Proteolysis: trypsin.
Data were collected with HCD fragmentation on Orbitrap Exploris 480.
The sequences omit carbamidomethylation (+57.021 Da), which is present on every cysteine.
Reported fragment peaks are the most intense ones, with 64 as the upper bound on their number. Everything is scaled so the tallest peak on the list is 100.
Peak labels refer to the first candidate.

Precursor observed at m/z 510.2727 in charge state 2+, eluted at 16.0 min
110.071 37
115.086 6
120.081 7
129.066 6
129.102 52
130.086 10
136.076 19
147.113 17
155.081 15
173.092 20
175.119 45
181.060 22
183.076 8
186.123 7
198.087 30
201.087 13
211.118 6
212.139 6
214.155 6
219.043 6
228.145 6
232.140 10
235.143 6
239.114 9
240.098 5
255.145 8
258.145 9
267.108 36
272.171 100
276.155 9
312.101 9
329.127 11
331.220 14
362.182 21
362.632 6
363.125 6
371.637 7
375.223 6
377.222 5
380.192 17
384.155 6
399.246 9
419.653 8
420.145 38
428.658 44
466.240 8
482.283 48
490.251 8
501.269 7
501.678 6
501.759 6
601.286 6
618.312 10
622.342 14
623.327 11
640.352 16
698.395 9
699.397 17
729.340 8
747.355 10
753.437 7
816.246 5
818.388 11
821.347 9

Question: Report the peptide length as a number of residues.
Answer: It contains 8 residues.

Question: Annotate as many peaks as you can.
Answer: 175.119 y(1); 331.220 y(2); 640.352 y(5); 753.437 y(6); 377.222 y(6)++; 267.108 b(2); 380.192 b(3); 622.342 y(5)-H2O; 623.327 y(5)-NH3; 362.182 b(3)-H2O; 239.114 a(2); 501.269 precursor-H2O++; 501.759 precursor-NH3++; 466.240 int PPDR; 110.071 Imm-H

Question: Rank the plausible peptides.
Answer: HEIPPDRR - 0.85

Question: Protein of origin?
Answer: Retinal guanylyl cyclase 1 (GUCY2D, P55203), residues 1089 to 1096.

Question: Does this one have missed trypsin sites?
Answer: 1, located after R7.

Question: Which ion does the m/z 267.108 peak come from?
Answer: m/z 267.108 = b(2); the first 2 residues (HE), charge 1+.

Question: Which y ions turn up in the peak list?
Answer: y1, y2, y5 and y6.